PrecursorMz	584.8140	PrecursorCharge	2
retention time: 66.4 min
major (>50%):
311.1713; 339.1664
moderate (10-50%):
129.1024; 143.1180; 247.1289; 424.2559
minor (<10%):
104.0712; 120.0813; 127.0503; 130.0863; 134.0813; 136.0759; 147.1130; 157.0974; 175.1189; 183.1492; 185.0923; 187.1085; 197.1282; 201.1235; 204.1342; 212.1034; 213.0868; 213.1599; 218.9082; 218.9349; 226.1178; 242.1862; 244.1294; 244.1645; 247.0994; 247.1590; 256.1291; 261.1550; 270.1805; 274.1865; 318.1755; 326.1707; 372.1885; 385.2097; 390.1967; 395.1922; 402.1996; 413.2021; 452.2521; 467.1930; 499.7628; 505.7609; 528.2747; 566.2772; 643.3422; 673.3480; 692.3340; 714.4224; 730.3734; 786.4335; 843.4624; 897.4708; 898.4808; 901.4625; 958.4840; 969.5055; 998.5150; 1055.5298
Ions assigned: no assignments
Best hit: no confident match
Precursor neutral mass: 1167.613 Da

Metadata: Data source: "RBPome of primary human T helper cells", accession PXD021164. Sample: Homo sapiens. Recorded for this sample: material: CD4+ T helper cells (TH0 culture); treatment: UV crosslinking; extract: oligo-dT RNA interactome capture eluate, RNase treated. Cleaved with trypsin. The instrument in this experiment was Q Exactive HF; ions were fragmented by HCD.